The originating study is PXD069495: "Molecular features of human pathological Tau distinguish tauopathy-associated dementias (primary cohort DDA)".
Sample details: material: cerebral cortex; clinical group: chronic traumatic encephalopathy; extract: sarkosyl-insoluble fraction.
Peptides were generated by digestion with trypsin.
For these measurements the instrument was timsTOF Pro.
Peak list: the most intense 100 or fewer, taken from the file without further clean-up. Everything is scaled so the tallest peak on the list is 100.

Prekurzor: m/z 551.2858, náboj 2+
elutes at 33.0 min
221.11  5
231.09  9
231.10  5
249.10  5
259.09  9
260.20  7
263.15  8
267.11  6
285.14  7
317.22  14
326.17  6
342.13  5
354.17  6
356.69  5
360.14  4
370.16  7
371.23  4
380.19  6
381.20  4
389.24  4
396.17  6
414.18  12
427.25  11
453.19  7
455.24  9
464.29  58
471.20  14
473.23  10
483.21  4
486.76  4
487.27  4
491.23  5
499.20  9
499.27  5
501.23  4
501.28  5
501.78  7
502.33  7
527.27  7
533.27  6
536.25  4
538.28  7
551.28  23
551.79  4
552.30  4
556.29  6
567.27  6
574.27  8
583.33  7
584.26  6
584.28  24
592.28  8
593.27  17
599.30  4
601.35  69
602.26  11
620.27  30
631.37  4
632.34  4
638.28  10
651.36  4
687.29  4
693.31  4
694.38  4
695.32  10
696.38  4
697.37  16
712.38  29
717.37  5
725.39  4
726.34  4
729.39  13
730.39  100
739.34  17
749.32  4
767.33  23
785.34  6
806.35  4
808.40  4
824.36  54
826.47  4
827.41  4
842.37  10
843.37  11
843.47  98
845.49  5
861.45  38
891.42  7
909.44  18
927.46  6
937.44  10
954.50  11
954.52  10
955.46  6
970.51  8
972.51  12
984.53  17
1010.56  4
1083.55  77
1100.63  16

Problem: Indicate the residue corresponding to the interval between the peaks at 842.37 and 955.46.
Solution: The match is leucine or isoleucine (L/I): gap 113.09, residue mass 113.08.

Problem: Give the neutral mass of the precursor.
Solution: The expression (m/z − 1.00728) × 2 evaluates to 1100.557 Da.

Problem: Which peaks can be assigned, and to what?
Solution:
y2+ +IK 260.20
y3+ +G 317.22
y4+ +F 464.29
y5+ +H 601.35
y6+ +E 730.39
y7+ +I 843.47
y8+ +E 972.51
y8++ 486.76
b2+ +EE 259.09
b4+ +IE 501.23
b5+ +H 638.28
b6+ +F 785.34
b7+ +G 842.37
b8+ +I 955.46
y6-H2O+ 712.38
y6-H2O++ 356.69
y8-H2O+ 954.50
b3-H2O+ 354.17
b4-H2O+ 483.21
b5-H2O+ 620.27
b6-H2O+ 767.33
b7-H2O+ 824.36
b8-H2O+ 937.44
a2+ 231.09
a8+ 927.46
p++ 551.28
int EH-H2O 249.10
int EH 267.11
int HF 285.14
int IEH 380.19
int EHF-H2O 396.17
int EHF 414.18
int HFGI 455.24
int EHFG 471.20
int IEHF 527.27

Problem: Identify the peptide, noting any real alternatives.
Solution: EEIEHFGIK
Assignment confidence: 99%
Could also be: n/a

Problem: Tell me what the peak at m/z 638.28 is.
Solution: The peak at m/z 638.28 comes from b5+, that is, the first 5 residues (EEIEH), charge 1+.